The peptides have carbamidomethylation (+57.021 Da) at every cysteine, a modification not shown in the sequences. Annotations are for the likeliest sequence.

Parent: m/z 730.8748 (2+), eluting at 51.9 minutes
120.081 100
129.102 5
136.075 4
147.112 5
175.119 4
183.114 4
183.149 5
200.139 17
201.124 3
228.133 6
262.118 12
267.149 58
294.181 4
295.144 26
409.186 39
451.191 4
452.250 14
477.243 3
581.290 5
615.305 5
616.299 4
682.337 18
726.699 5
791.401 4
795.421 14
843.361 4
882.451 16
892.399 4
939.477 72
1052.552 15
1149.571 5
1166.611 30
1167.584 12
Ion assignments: 147.112 = y1 +K; 294.181 = y2 +F; 452.250 = y4 +SA; 581.290 = y5 +E; 682.337 = y6 +T; 795.421 = y7 +I; 882.451 = y8 +S; 939.477 = y9 +G; 1052.552 = y10 +L; 1166.611 = y11 +N; 295.144 = b2 +FF; 409.186 = b3 +N; 129.102 = y1-H2O; 1149.571 = b11-H2O; 267.149 = a2; 183.114 = int. SI-H2O; 200.139 = int. NL-CO; 201.124 = int. SI; 228.133 = int. NL; 262.118 = int. FN; 120.081 = F immonium
Best hit: FFNLGSITESAFK
Chance of being right: 99%
Elemental formula: C69H101N15O20
Calculated mass: 1459.7347 Da
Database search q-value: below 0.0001
Organism: Nezara viridula
Observed mass: 1459.735 Da

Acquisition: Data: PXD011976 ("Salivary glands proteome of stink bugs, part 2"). Origin (species): Nezara viridula. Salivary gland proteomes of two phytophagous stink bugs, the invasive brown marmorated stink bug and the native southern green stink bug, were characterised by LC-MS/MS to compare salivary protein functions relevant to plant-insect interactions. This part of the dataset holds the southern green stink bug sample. Salivary glands from four mature females dissected, crushed and sonicated in extraction buffer; reduced, alkylated, cleaned up with a 2D Clean-Up Kit, digested in solution with trypsin; LC-MS/MS on Q Exactive Plus, positive ion mode. The sample: material: salivary glands; sex and stage: mature female; extract: soluble protein extract, trypsin digest. Digested with trypsin. The peptides were measured on Q Exactive Plus.